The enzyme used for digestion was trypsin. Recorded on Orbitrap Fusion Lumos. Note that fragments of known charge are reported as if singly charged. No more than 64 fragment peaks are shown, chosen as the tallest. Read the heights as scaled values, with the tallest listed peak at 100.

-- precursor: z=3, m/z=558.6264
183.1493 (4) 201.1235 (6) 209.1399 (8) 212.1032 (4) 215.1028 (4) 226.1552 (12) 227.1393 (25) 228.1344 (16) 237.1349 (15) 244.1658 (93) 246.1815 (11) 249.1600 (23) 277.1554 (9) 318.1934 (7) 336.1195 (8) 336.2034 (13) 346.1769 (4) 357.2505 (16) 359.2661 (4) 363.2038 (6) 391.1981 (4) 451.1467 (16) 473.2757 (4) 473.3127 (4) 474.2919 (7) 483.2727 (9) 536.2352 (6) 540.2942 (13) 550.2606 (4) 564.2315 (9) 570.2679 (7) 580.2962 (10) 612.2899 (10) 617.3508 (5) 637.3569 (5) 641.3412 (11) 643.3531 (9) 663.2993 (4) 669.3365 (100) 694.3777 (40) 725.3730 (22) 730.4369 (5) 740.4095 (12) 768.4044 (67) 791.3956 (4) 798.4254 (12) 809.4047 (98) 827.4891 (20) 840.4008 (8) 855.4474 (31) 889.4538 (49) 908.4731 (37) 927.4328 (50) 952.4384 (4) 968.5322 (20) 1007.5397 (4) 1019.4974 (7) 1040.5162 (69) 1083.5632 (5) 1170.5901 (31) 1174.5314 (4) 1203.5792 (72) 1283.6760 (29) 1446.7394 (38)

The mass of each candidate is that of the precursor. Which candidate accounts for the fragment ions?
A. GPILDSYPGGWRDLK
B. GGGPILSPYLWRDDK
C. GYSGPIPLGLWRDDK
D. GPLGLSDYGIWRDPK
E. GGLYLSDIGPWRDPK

GGLYLSDIGPWRDPK, candidate E. Compare the matched b and y ions: 0 for A, 0 for B, 1 for C, 1 for D and 10 for E.

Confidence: 99%
Labelled peaks:
- y2-H2O, 226.1552
- y2-NH3, 227.1393
- b3, 228.1344
- y2, 244.1658
- a4, 363.2038
- b4, 391.1981
- y6, 798.4254
- y7, 855.4474
- y8, 968.5322
- y9, 1083.5632
- y10, 1170.5901
- y11, 1283.6760
- y12, 1446.7394